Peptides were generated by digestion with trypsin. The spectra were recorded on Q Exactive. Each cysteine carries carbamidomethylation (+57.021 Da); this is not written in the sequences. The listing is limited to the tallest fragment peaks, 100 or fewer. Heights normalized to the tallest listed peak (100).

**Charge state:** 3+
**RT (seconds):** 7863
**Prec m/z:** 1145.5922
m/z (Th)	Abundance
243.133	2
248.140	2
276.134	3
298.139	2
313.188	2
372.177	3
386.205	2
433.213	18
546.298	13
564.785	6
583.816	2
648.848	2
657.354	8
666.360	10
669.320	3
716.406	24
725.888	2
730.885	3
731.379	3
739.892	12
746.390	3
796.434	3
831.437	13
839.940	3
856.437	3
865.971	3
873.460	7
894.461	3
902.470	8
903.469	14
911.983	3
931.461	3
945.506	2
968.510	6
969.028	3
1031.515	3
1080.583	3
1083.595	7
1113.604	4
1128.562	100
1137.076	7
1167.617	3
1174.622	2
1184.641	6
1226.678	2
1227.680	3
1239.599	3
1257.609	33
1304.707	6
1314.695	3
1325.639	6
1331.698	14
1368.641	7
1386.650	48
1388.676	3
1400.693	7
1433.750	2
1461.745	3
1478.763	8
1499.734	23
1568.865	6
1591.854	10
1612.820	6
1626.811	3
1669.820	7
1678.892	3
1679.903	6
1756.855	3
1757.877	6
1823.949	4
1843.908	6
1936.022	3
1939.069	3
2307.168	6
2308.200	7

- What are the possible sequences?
  #1 QFAAGERLPLTFFLSSGLLEEPEADGILGSNR, secure, 99%

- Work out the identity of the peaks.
  * 1128.562 = y11
* 1386.650 = y13
* 1257.609 = y12
* 716.406 = y7
* 1499.734 = y14
* 433.213 = y4
* 1331.698 = b12
* 903.469 = b17-NH3^2
* 831.437 = y8
* 546.298 = y5
* 739.892 = b13^2
* 666.360 = b12^2
* 1591.854 = b14
* 902.470 = y9
* 657.354 = b12-H2O^2
* 1478.763 = b13
* 1083.595 = b10
* 873.460 = b8
* 1669.820 = y16
* 1368.641 = y13-H2O
* 1184.641 = b11
* 968.510 = b18^2
* 564.785 = y11^2
* 2307.168 = b21
* 1843.908 = y18
* 1612.820 = y15
* 1031.515 = y10
* 839.940 = b15^2
* 276.134 = b2
* 731.379 = b13-NH3^2
* 1388.676 = b26^2
* 372.177 = b7-NH3^2
* 1936.022 = b18
* 796.434 = b14^2
* 1461.745 = b13-NH3
* 1167.617 = b11-NH3
* 856.437 = b8-NH3
* 730.885 = b13-H2O^2
* 1678.892 = b15
* 1239.599 = y12-H2O
* 1756.855 = y17
* 1314.695 = b12-NH3
* 911.983 = b17^2
* 1080.583 = b20-H2O^2
* 583.816 = b11-H2O^2
* 298.139 = int PEA
* 243.133 = int LE
* 248.140 = a2

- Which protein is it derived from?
  Esterase (PA2451, Q9I131), residues 126 to 157.

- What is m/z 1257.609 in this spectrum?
  m/z 1257.609 is labelled y12, which refers to the last 12 residues (EPEADGILGSNR), charge 1+.

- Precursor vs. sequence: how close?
  Using the theoretical m/z of 1145.5912, one obtains an error of +0.9 ppm.

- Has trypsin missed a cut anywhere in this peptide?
  1 skipped, after R7.